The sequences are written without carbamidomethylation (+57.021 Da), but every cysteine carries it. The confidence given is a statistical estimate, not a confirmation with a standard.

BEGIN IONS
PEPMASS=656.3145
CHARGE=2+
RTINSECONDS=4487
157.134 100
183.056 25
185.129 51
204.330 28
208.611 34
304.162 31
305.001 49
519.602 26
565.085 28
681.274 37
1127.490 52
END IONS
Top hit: ALADFLFDDER 90%
Elemental formula: C59H86N14O20
Monoisotopic mass: 1310.6143 Da
Error: +0.1 ppm
Intensity explained: 59%
Cleavages seen: 3 of 10
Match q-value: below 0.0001
Source protein: Chaperone protein ClpB (clpB, P9WPD1)
Organism: Mycobacterium tuberculosis
Ions assigned: 157.134 (a2), 185.129 (b2), 304.162 (y2), 681.274 (y5), 1127.490 (y9)

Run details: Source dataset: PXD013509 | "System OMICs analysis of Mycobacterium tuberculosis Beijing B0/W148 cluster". The sample was taken from Mycobacterium tuberculosis. Experimental condition: material: cells; medium: Middlebrook 7H9 with OADC; extract: whole-cell lysate, in-gel trypsin digest. The protease here was trypsin. For these measurements the instrument was Q Exactive.